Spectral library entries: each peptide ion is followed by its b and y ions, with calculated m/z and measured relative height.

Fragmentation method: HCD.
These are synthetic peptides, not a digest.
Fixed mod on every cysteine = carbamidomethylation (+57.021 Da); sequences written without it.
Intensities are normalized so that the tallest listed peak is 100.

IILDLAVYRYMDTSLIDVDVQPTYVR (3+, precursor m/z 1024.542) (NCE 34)
175.119	62	y1
227.175	54	b2
318.179	11	y5++
340.259	13	b3
455.286	33	b4
635.351	100	y5
763.410	46	y6
862.478	65	y7
977.505	60	y8
1076.573	33	y9
1167.575	19	y19++
1191.600	81	y10
1252.628	24	y21++
1304.684	37	y11
1423.226	28	y24++
1466.771	19	b12

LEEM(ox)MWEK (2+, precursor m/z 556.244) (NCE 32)
147.113	26	y1
243.134	72	b2
276.155	23	y2
297.141	1	y4++
370.659	2	y5++
372.177	8	b3
435.180	3	y6++
462.235	36	y3
499.702	1	y7++
519.212	3	b4
593.275	32	y4
650.252	2	b5
740.311	26	y5
836.332	2	b6
869.353	100	y6
965.374	2	b7
998.396	62	y7

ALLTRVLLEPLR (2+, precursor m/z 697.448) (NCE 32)
175.119	75	y1
185.128	21	b2
298.213	8	b3
385.256	100	y3
399.260	4	b4
498.322	2	y8++
514.298	11	y4
548.846	4	y9++
553.850	1	b10++
555.361	11	b5
605.388	5	y10++
627.382	13	y5
654.430	4	b6
661.930	2	y11++
740.466	20	y6
767.514	7	b7
839.535	23	y7
880.598	14	b8
1009.640	82	b9
1106.693	2	b10
1219.777	19	b11

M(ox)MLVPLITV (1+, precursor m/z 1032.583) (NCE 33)
219.134	5	y2
279.083	51	b2
332.218	6	y3
392.167	100	b3
445.302	1	y4
491.236	10	b4
542.355	23	y5
588.288	1	b5
641.423	2	y6
701.372	1	b6
814.457	1	b7

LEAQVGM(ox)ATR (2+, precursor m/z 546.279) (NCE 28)
175.119	5	y1
243.134	84	b2
276.134	1	y5++
276.167	5	y2
314.171	20	b3
325.668	2	y6++
347.204	7	y3
389.697	6	y7++
425.216	22	y8++
442.230	17	b4
489.737	3	y9++
494.239	6	y4
541.298	10	b5
551.261	100	y5
598.320	1	b6
650.329	70	y6
745.355	1	b7
778.388	31	y7
816.392	1	b8
849.425	81	y8
917.440	1	b9
978.467	10	y9